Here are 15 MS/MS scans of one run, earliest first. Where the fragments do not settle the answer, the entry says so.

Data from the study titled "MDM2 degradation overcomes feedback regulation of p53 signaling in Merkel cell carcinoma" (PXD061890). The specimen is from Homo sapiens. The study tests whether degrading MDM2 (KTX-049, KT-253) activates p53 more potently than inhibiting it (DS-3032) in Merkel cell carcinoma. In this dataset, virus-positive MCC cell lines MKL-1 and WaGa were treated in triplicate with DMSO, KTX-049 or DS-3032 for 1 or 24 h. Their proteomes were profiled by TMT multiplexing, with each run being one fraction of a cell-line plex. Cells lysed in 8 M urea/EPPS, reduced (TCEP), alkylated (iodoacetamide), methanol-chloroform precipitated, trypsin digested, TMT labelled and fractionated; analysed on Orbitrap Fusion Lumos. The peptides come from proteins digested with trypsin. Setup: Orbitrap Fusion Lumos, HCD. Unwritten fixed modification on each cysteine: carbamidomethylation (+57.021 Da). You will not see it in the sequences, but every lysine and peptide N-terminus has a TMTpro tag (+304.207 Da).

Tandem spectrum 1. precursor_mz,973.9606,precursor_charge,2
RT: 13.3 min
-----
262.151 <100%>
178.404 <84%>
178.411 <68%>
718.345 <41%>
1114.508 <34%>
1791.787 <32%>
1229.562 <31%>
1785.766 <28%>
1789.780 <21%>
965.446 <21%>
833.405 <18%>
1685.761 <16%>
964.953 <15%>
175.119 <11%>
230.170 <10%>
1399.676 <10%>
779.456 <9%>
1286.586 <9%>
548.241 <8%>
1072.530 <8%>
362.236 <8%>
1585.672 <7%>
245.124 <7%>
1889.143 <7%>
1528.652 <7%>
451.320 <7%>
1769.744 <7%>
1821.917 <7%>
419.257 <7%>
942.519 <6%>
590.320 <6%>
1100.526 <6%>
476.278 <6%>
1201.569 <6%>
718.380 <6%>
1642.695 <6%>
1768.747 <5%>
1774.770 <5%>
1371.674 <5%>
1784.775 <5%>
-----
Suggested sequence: GGGGGQDN(-nh3)GLEGLGNDSR
Confidence: likely, 70%
Neutral mass: 1945.907 Da
Ion assignments:
m/z 262.151: y2
m/z 718.345: y7
m/z 1114.508: y11
m/z 1229.562: b11
m/z 965.446: prec-17^2
m/z 833.405: b7
m/z 1685.761: b16
m/z 964.953: prec-18^2
m/z 175.119: y1
m/z 1399.676: b13
m/z 1286.586: b12
m/z 548.241: y5
m/z 1072.530: a10
m/z 362.236: b1
m/z 1585.672: y17
m/z 245.124: y2-17
m/z 1528.652: y16
m/z 419.257: b2
m/z 590.320: b5
m/z 1100.526: b10
m/z 476.278: b3
m/z 1201.569: a11
m/z 718.380: b6
m/z 1371.674: a13

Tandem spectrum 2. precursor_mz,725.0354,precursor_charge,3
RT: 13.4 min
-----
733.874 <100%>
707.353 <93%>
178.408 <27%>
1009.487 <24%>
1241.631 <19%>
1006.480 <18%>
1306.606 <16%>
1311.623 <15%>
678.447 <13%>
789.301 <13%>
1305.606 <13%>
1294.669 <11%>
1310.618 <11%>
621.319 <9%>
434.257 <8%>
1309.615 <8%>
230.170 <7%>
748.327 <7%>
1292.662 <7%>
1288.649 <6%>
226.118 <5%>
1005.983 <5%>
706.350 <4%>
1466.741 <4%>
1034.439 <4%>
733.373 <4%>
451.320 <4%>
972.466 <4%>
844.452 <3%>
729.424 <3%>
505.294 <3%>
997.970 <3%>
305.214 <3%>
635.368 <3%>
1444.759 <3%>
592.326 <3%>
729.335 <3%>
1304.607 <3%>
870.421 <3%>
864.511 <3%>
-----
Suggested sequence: EASDPQPEEADGGLK plus a sodium ion in place of a proton (+21.982 Da), site not determined
Confidence: probable, 90%
From protein: F-actin-capping protein subunit alpha-1 (CAPZA1, P52907)
Position in protein: 104-118
Neutral mass: 2172.084 Da
Ion assignments:
m/z 733.874: y11^2
m/z 707.353: b4
m/z 1241.631: y9
m/z 678.447: y4
m/z 621.319: y9^2
m/z 434.257: b1
m/z 226.118: internal-PQ
m/z 1466.741: y11
m/z 451.320: y1
m/z 505.294: b2
m/z 305.214: cleaved tag
m/z 592.326: b3
m/z 870.421: y14^2

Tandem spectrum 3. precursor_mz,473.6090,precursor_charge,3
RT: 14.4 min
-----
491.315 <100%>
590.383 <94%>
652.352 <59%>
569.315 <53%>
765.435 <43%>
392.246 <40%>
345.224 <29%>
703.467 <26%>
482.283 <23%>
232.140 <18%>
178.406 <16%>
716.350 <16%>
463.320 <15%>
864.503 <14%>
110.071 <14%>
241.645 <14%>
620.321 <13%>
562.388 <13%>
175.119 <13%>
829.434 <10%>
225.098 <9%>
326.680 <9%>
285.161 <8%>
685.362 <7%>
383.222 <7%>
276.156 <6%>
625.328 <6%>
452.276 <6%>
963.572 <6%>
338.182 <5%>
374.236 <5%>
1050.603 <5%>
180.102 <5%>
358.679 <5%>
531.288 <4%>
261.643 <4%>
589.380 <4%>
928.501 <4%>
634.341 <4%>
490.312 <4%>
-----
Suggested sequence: SVVLM(ox)SHLGR
Confidence: confident, 99%
Bonds covered: 9 of 9
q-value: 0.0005
From protein: Phosphoglycerate kinase 1 (PGK1, P00558)
Position in protein: 57-66
Neutral mass: 1417.805 Da
Ion assignments:
m/z 491.315: b2
m/z 590.383: b3
m/z 652.352: y6-64
m/z 569.315: y5
m/z 765.435: y7-64
m/z 392.246: b1
m/z 345.224: y3
m/z 703.467: b4
m/z 482.283: y4
m/z 232.140: y2
m/z 716.350: y6
m/z 463.320: a2
m/z 864.503: y8-64
m/z 110.071: H immonium
m/z 241.645: y4^2
m/z 562.388: a3
m/z 175.119: y1
m/z 829.434: y7
m/z 225.098: internal-SH
m/z 326.680: y6-64^2
m/z 285.161: y5^2
m/z 276.156: y5-18^2
m/z 452.276: prec-64^3
m/z 963.572: y9-64
m/z 338.182: internal-SHL
m/z 358.679: y6^2
m/z 928.501: y8

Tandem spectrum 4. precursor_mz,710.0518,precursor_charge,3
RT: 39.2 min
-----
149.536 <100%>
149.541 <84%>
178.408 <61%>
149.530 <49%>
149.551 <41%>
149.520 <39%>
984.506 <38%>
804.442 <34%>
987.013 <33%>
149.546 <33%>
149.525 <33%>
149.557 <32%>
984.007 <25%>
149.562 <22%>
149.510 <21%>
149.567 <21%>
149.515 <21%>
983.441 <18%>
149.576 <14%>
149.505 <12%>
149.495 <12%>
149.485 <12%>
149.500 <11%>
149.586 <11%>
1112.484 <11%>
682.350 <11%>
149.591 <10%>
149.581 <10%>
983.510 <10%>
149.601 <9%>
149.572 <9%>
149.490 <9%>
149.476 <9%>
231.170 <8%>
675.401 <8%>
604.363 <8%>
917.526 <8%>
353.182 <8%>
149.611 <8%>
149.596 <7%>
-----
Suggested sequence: YIEGLSAESNSISK with a sodium ion in place of a proton (+21.982 Da); the site is not settled
Confidence: possible, 40%
Alternative assignments: SQLGRQASFQERSSSR [unlikely, 20%]
More than one peptide fits the precursor and some of the fragments.
Neutral mass: 2127.134 Da
Ion assignments (first sequence): none made

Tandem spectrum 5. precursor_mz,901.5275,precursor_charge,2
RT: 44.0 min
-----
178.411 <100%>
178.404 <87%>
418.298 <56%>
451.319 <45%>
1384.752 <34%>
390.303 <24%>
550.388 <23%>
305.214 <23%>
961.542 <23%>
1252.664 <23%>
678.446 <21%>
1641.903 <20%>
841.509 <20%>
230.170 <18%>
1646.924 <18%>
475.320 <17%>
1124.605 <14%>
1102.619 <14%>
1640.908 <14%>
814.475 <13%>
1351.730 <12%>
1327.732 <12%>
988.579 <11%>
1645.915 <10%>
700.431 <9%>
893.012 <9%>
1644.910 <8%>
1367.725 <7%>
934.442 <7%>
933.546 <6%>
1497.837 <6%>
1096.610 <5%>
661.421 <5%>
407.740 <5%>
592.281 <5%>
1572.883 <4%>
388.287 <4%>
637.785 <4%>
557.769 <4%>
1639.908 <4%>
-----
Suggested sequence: IGPQNFYQVK
Confidence: confident, 99%
Bonds covered: 8 of 9
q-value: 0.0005
From protein: PHD finger protein 3 (PHF3, Q92576)
Position in protein: 1879-1888
Neutral mass: 1801.040 Da
Specificity: one end was not made by the enzyme
Ion assignments:
m/z 418.298: b1
m/z 451.319: y1
m/z 1384.752: y9
m/z 390.303: a1
m/z 550.388: y2
m/z 305.214: cleaved tag
m/z 961.542: b6
m/z 1252.664: b8
m/z 678.446: y3
m/z 841.509: y4
m/z 475.320: b2
m/z 1124.605: b7
m/z 1102.619: y6
m/z 814.475: b5
m/z 1351.730: b9
m/z 1327.732: y8
m/z 988.579: y5
m/z 700.431: b4
m/z 893.012: prec-17^2
m/z 1367.725: y9-17
m/z 933.546: a6
m/z 1096.610: a7
m/z 661.421: y3-17

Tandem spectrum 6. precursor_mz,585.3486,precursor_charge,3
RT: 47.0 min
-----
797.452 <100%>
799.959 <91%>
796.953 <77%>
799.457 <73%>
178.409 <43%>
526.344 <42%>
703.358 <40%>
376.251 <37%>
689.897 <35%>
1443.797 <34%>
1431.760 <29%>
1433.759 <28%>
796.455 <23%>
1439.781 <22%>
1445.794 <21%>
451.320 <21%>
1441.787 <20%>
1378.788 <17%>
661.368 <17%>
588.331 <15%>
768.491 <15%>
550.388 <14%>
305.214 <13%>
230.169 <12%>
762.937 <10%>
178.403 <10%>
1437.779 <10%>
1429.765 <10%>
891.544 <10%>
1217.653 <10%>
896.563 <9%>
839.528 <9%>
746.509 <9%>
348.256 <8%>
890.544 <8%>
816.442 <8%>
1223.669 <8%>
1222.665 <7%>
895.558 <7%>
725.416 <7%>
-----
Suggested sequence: no reliable match
Neutral mass: 1753.024 Da

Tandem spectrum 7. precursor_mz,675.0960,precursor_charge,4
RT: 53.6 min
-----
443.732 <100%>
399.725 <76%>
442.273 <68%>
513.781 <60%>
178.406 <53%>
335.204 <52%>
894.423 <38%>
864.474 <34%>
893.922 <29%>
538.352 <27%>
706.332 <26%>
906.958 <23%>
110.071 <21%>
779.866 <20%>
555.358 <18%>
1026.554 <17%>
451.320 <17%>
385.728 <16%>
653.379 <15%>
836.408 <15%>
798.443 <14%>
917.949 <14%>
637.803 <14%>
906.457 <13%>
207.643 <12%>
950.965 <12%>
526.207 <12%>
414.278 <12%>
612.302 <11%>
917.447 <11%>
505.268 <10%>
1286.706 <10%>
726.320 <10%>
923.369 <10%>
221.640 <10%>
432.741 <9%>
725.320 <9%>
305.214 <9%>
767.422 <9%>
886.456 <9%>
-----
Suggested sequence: HLNEIDLFHCIDPNDSK + a sodium ion in place of a proton (+21.982 Da) (site open)
Confidence: probable, 90%
From protein: Prostaglandin E synthase 3 (PTGES3, Q15185)
Position in protein: 49-65
Neutral mass: 2696.355 Da
Ion assignments:
m/z 399.725: b4^2
m/z 442.273: b1
m/z 513.781: b6^2
m/z 335.204: b3^2
m/z 894.423: y12^2 M+1
m/z 864.474: y5
m/z 893.922: y12^2
m/z 538.352: y2
m/z 706.332: y9^2
m/z 110.071: H immonium
m/z 779.866: y10^2
m/z 555.358: b2
m/z 1026.554: b6
m/z 451.320: y1
m/z 653.379: y3
m/z 836.408: y11^2
m/z 798.443: b4
m/z 917.949: b12^2 M+1
m/z 637.803: y8^2
m/z 414.278: a1
m/z 917.447: b12^2
m/z 505.268: b6-17^2
m/z 1286.706: b8
m/z 221.640: b1^2
m/z 432.741: y5^2
m/z 305.214: cleaved tag
m/z 767.422: y4

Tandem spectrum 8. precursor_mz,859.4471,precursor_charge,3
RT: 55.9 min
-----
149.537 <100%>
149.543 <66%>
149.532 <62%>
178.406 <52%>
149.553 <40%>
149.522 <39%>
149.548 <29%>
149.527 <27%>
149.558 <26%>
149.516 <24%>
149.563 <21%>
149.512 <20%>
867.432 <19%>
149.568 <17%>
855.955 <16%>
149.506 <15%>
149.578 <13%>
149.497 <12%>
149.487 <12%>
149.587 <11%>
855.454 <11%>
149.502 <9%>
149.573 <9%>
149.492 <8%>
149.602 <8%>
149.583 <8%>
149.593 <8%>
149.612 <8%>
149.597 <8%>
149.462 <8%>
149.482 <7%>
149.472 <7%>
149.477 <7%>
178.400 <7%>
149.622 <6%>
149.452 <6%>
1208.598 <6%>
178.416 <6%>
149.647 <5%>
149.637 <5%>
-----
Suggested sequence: NFWDPSPQLDTQQEIK with a sodium ion in place of a proton (+21.982 Da); the site is not settled
Confidence: unlikely, 35%
Neutral mass: 2575.319 Da
Ion assignments:
m/z 867.432: b4
m/z 855.955: y12^2 M+1
m/z 855.454: y12^2

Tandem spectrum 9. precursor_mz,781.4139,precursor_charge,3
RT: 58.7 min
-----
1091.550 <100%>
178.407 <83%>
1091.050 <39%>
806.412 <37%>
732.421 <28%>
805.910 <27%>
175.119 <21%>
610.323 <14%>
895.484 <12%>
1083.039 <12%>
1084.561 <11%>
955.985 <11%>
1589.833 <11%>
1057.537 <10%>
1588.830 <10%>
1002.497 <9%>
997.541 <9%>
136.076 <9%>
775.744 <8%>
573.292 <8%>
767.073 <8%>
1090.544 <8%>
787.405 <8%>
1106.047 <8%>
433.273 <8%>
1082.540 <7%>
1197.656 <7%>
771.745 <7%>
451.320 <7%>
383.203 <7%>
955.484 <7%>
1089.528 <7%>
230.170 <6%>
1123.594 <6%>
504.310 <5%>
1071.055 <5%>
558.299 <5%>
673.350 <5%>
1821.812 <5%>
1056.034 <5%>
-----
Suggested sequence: QALDYVELSPLTQASPQR + a sodium ion in place of a proton (+21.982 Da) (site open)
Confidence: probable, 90%
From protein: TRIO and F-actin-binding protein (TRIOBP, Q9H2D6)
Position in protein: 1941-1958
Neutral mass: 2341.220 Da
Ion assignments:
m/z 806.412: y14^2 M+1
m/z 732.421: b4
m/z 805.910: y14^2
m/z 175.119: y1
m/z 895.484: b5
m/z 955.985: y17^2 M+1
m/z 997.541: y9
m/z 136.076: Y immonium
m/z 775.744: prec-17^3
m/z 787.405: y7
m/z 433.273: b1
m/z 1197.656: y11
m/z 383.203: y3-17
m/z 955.484: y17^2
m/z 504.310: b2
m/z 558.299: y5

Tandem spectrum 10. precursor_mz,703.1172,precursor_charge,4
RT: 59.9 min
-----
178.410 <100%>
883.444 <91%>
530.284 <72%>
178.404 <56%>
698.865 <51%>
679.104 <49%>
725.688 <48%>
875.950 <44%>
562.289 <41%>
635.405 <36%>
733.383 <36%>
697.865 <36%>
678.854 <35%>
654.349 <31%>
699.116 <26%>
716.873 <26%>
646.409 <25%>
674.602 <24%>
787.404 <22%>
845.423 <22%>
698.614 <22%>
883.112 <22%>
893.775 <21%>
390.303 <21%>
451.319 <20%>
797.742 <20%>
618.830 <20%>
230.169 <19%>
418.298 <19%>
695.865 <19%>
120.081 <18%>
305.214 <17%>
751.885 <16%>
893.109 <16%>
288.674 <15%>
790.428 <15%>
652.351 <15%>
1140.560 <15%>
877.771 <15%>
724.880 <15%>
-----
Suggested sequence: DRPSFSEIASALGDSTVDSKP plus a sodium ion in place of a proton (+21.982 Da), site not determined
Confidence: possible, 40%
Neutral mass: 2808.440 Da
Ion assignments:
m/z 530.284: y7^2
m/z 698.865: prec-17^4
m/z 875.950: b14^2
m/z 562.289: b7^2
m/z 635.405: y3
m/z 733.383: b11^2
m/z 697.865: b10^2
m/z 654.349: b9^2
m/z 699.116: prec-17^4 M+1
m/z 787.404: y13^2
m/z 698.614: prec-18^4
m/z 618.830: b8^2
m/z 120.081: F immonium
m/z 305.214: cleaved tag
m/z 751.885: y12^2
m/z 288.674: b2^2

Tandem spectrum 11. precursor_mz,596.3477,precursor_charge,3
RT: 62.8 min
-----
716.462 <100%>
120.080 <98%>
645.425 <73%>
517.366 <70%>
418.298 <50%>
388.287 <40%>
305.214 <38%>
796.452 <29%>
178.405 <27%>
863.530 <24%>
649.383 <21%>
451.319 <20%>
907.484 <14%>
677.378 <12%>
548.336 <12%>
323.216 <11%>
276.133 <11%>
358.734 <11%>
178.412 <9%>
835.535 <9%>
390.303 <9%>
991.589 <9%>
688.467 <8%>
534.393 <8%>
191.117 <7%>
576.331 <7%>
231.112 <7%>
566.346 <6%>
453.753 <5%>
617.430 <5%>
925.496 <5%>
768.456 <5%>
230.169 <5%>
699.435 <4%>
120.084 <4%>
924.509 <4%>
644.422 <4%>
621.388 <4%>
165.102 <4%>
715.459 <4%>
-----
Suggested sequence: LVQAFQFT(-h2o)DK
Confidence: likely, 80%
Alternative assignments: LVQAFQFTD(-h2o)K [unlikely, 10%]
Positional isomers that this scan does not fully resolve.
From protein: Peroxiredoxin-1 (PRDX1, Q06830)
Position in protein: 159-168
Neutral mass: 1786.021 Da
Ion assignments (first sequence):
m/z 716.462: b4
m/z 120.080: F immonium
m/z 645.425: b3
m/z 517.366: b2
m/z 418.298: b1
m/z 305.214: cleaved tag
m/z 796.452: y4
m/z 863.530: b5
m/z 649.383: y3
m/z 451.319: y1
m/z 907.484: y5-17
m/z 548.336: y2-18
m/z 276.133: internal-FQ
m/z 835.535: a5
m/z 390.303: a1
m/z 991.589: b6
m/z 688.467: a4
m/z 231.112: internal-FT(-h2o)
m/z 566.346: y2
m/z 453.753: y5-18^2
m/z 617.430: a3
m/z 699.435: b4-17
m/z 924.509: y5

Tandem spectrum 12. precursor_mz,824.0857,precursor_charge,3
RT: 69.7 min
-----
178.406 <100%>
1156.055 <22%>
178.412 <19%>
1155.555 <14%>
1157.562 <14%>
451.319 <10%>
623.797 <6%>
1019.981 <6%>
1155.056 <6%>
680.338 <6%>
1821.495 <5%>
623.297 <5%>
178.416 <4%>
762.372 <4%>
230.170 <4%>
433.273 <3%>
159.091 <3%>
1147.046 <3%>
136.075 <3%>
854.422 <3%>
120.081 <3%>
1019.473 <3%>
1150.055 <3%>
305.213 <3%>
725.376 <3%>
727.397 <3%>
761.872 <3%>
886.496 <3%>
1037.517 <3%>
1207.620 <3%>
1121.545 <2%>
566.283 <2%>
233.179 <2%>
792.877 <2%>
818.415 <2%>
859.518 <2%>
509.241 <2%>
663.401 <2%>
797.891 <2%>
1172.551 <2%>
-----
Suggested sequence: QYEEFYVGLEGSFGSK with a sodium ion in place of a proton (+21.982 Da) (unlocalised)
Confidence: possible, 40%
Neutral mass: 2469.235 Da
Ion assignments:
m/z 451.319: y1
m/z 433.273: b1
m/z 136.075: Y immonium
m/z 854.422: b4
m/z 120.081: F immonium
m/z 305.213: cleaved tag
m/z 725.376: b3
m/z 886.496: y6
m/z 1037.517: y7
m/z 1207.620: y9
m/z 818.415: prec-17^3

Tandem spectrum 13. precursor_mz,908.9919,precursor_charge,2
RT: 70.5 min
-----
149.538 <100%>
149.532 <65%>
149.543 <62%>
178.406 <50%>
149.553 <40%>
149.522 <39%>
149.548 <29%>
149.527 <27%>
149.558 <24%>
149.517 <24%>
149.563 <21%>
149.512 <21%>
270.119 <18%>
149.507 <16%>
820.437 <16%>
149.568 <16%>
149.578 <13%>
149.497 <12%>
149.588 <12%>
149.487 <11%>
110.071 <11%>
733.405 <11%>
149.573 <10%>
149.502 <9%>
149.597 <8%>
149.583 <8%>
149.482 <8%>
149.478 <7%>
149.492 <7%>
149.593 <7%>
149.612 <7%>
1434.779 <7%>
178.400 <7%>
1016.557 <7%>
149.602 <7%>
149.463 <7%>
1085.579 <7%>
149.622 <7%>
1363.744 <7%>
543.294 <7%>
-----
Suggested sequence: EAIDSPVSFLALHN
Confidence: probable, 85%
Bonds covered: 6 of 13
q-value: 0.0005
From protein: Regulator of nonsense transcripts 1 (UPF1, Q92900)
Position in protein: 561-574
Neutral mass: 1815.969 Da
Specificity: one end was not made by the enzyme
Ion assignments:
m/z 270.119: y2
m/z 820.437: b5
m/z 110.071: H immonium
m/z 733.405: b4
m/z 1434.779: b11
m/z 1016.557: b7
m/z 1085.579: b8-18
m/z 1363.744: b10

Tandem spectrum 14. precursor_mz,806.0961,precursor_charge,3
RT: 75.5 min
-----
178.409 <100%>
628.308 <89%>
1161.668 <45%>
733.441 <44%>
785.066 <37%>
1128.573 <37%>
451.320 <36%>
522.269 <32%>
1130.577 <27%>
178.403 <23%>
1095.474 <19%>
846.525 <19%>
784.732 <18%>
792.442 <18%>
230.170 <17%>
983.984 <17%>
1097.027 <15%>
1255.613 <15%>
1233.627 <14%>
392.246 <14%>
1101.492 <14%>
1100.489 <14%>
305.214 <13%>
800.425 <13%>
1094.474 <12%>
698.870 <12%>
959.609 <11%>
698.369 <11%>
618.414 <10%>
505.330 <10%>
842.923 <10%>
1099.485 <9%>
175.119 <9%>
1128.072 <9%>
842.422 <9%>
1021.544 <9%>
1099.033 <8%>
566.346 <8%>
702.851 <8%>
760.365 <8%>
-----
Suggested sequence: SLLDIISDPDAGTPEDK plus a sodium ion in place of a proton (+21.982 Da), site not determined
Confidence: probable, 90%
From protein: Sec1 family domain-containing protein 1 (SCFD1, Q8WVM8)
Position in protein: 437-453
Neutral mass: 2415.266 Da
Ion assignments:
m/z 628.308: y9^2
m/z 1161.668: b8
m/z 733.441: b4
m/z 451.320: y1
m/z 846.525: b5
m/z 792.442: y4
m/z 1255.613: y9
m/z 392.246: b1
m/z 305.214: cleaved tag
m/z 800.425: prec-17^3
m/z 959.609: b6
m/z 618.414: b3
m/z 505.330: b2
m/z 842.923: y13^2 M+1
m/z 842.422: y13^2
m/z 1021.544: y7
m/z 566.346: y2

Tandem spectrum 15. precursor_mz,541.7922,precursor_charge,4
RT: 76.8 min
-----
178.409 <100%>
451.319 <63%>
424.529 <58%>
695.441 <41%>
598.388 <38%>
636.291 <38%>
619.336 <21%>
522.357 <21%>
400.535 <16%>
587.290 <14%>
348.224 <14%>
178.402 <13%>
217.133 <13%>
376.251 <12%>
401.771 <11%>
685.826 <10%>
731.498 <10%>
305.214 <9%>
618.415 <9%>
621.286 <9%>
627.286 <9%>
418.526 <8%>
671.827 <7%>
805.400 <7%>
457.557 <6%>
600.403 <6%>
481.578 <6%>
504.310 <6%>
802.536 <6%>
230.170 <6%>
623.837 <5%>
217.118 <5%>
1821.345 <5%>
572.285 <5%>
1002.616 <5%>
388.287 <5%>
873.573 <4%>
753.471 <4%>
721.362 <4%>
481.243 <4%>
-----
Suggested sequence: AQDEGLLSDVVPFK + a calcium ion in place of two protons (+37.947 Da) (site open)
Confidence: probable, 90%
From protein: Trifunctional enzyme subunit beta, mitochondrial (HADHB, P55084)
Position in protein: 255-268
Neutral mass: 2163.140 Da
Ion assignments:
m/z 451.319: y1
m/z 695.441: y3
m/z 598.388: y2
m/z 619.336: b3
m/z 348.224: y3^2
m/z 376.251: b1
m/z 305.214: cleaved tag
m/z 805.400: b5
m/z 504.310: b2
m/z 623.837: y8^2